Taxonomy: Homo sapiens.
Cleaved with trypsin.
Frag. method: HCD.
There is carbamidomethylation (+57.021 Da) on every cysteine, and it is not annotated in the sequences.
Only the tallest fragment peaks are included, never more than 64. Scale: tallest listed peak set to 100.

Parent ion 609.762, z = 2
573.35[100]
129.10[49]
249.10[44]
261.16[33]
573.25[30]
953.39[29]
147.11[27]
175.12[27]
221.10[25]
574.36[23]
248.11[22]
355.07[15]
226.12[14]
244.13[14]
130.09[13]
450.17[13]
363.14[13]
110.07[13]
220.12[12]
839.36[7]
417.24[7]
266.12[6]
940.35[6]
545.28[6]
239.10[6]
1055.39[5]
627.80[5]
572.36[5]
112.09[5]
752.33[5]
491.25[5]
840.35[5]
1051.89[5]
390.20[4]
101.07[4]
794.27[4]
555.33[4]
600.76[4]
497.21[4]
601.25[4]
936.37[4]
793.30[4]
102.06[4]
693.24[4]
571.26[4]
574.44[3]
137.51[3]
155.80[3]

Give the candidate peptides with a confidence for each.
QHNSCTTENK
How sure: 0.99

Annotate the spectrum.
101.07 a(1) | 102.06 imm(E) | 110.07 imm(H) | 129.10 y(1)-18 | 130.09 y(1)-17 | 147.11 y(1) | 244.13 y(2)-17 | 248.11 b(2)-18 | 249.10 b(2)-17 | 261.16 y(2) | 266.12 b(2) | 363.14 b(3)-17 | 390.20 y(3) | 450.17 b(4)-17 | 491.25 y(4) | 600.76 parent-18^2 | 601.25 parent-17^2 | 752.33 y(6) | 839.36 y(7) | 936.37 y(8)-17 | 940.35 b(8)-18 | 953.39 y(8) | 1055.39 b(9)-17